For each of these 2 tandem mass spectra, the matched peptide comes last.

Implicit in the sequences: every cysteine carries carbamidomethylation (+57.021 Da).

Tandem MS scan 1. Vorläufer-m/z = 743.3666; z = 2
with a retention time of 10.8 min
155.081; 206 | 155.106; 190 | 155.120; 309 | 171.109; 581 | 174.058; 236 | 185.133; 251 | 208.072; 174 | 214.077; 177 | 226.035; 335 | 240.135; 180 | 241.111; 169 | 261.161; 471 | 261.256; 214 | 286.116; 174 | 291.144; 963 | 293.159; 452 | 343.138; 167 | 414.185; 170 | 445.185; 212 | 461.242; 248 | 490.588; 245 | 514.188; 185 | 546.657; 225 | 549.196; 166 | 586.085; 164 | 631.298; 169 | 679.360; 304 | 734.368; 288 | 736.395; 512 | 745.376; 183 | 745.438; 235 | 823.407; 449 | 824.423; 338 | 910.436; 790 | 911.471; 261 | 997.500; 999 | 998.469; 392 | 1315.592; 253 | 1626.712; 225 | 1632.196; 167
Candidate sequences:
1) GIGGGFSSSGGSSSTIK (fairly confident, 90%)
Intensity explained: 26%
Neutral mass: 1484.719 Da
Assigned peaks: 171.109 [b2], 679.360 [y7], 734.368 [precursor-H2O^2+], 736.395 [y8], 823.407 [y9], 910.436 [y10], 1315.592 [y15]

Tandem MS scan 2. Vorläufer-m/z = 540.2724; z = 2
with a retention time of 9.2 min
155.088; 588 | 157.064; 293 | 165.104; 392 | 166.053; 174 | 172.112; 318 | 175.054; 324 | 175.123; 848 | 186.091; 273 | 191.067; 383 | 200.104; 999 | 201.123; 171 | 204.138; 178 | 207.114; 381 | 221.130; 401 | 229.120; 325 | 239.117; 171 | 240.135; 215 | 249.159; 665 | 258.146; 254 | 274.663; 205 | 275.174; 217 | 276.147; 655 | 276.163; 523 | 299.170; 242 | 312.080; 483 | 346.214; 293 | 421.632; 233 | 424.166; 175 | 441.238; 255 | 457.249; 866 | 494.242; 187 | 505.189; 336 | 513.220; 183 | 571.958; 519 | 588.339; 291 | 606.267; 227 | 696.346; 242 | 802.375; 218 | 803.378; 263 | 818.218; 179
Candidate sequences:
1) AQYEEIAQK (fairly confident, 90%)
Intensity explained: 15%
Neutral mass: 1078.530 Da
Assigned peaks: 200.104 [b2], 258.146 [y2-NH3], 275.174 [y2], 346.214 [y3], 588.339 [y5]

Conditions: Enzyme used for proteolysis: trypsin.